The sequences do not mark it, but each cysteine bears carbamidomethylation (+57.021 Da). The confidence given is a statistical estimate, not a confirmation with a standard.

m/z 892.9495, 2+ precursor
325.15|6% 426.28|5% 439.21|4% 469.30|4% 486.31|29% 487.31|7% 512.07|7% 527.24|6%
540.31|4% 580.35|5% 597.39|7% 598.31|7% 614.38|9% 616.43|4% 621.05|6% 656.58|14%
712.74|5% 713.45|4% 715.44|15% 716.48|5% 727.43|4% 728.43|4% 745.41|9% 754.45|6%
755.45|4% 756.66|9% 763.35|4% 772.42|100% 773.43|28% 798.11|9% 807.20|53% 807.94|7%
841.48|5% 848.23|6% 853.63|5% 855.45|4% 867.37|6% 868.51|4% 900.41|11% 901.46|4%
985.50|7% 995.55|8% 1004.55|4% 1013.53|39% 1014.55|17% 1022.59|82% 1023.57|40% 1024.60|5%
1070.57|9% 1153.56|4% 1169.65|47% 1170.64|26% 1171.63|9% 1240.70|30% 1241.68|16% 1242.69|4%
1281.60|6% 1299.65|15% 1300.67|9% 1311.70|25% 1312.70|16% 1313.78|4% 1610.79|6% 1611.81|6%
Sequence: GDTSIAAFHLGTQPVDR (almost certain)
Mods: none
Molecular formula: C77H121N23O26
Theoretical neutral mass: 1783.8853 Da
Matched intensity: 89%
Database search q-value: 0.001
Source protein: M18 family aminopeptidase (MXAN_2382, Q1D9S1)
Protein positions: 74-90
Precursor neutral mass: 1783.884 Da
Peak identities:
y4-NH3	469.30
y4	486.31
y4 13C	487.31
b6-H2O	527.24
y5-NH3	597.39
b7-H2O	598.31
y5	614.38
b7	616.43
y11++	621.05
y12++	656.58
y6	715.44
y6 13C	716.48
b8-H2O	745.41
y7-H2O	754.45
y14++	756.66
b8	763.35
y7	772.42
y7 13C	773.43
y15-H2O++	798.11
y15++	807.20
y16-H2O++	855.45
b9	900.41
b9 13C	901.46
a10	985.50
b10-H2O	995.55
y9-H2O	1004.55
b10	1013.53
b10 13C	1014.55
y9	1022.59
y9 13C	1023.57
b11	1070.57
b12-H2O	1153.56
y10	1169.65
y10 13C	1170.64
b12	1171.63
y11	1240.70
y11 13C	1241.68
b13-H2O	1281.60
b13	1299.65
b13 13C	1300.67
y12	1311.70
y12 13C	1312.70
b16	1610.79
b16 13C	1611.81

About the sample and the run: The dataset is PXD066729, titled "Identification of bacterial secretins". The study identifies the proteins forming slime-secreting nozzle structures in gliding myxobacteria and cyanobacteria. Nozzle-enriched fractions from cell envelopes of Myxococcus xanthus and several filamentous cyanobacteria were purified by density gradients and analysed by mass spectrometry to identify PilQ/GspD family secretins. Cell envelopes isolated by mechanical breakage and differential centrifugation, Triton X-100 autolysis, ultracentrifugation, CsCl and sucrose gradients; nozzle-enriched fractions or SDS-PAGE bands trypsin-digested; label-free LC-MS/MS on Orbitrap Elite. Recorded for this sample: organism: Microcoleus autumnalis (Phormidium autumnale); material: cell envelope. Enzyme used for proteolysis: trypsin. The peptide ions were fragmented by CID; the mass spectrometer was LTQ Orbitrap Elite. Low-resolution MS/MS; allow 0.5 m/z on fragment masses.